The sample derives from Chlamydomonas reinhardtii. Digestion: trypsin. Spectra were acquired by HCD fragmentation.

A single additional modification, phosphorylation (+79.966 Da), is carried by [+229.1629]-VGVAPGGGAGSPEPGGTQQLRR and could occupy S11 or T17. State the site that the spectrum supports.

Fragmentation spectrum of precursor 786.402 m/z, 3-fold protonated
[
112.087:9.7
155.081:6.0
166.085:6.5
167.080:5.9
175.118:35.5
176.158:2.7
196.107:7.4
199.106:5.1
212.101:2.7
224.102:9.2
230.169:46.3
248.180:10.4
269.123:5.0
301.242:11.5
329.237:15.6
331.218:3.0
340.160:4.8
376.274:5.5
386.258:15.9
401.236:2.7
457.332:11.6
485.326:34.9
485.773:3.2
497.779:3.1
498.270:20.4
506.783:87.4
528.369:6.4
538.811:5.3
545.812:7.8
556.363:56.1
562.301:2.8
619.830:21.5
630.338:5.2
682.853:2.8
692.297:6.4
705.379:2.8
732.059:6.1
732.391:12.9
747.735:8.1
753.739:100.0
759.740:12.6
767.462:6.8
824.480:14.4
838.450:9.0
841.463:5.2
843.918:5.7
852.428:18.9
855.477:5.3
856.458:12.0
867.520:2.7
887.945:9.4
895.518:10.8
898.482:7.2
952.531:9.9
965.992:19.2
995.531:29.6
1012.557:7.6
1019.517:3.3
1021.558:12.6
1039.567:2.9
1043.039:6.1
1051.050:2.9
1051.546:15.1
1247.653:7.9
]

The fragment evidence, y9^2 at 506.783, y11^2 at 619.830 and y9 at 1012.557, agrees with S11 but not with T17. The site turns out to be S11: [+229.1629]-VGVAPGGGAGS[+79.9663]PEPGGTQQLRR.

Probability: 99%
Peak labels: 112.087: Imm-R-17, 155.081: int PG, 175.118: y1, 212.101: int PGG, 230.169: intact tag, 269.123: int PGGG, 301.242: a1, 329.237: b1, 331.218: y2, 340.160: int PGGGA, 386.258: b2, 401.236: y6^2, 457.332: a3, 485.326: b3, 497.779: y9-18^2, 498.270: y9-17^2, 506.783: y9^2, 528.369: a4, 556.363: b4, 562.301: y10-18^2, 619.830: y11^2, 682.853: y13-98^2, 753.739: prec-98^3, 767.462: b7, 824.480: b8, 841.463: y7-17, 852.428: y18-98^2, 867.520: a9, 887.945: y19-98^2, 895.518: b9, 898.482: y8-17, 952.531: b10, 965.992: y21-98^2, 995.531: y9-17, 1012.557: y9, 1021.558: b11-98, 1247.653: b13-98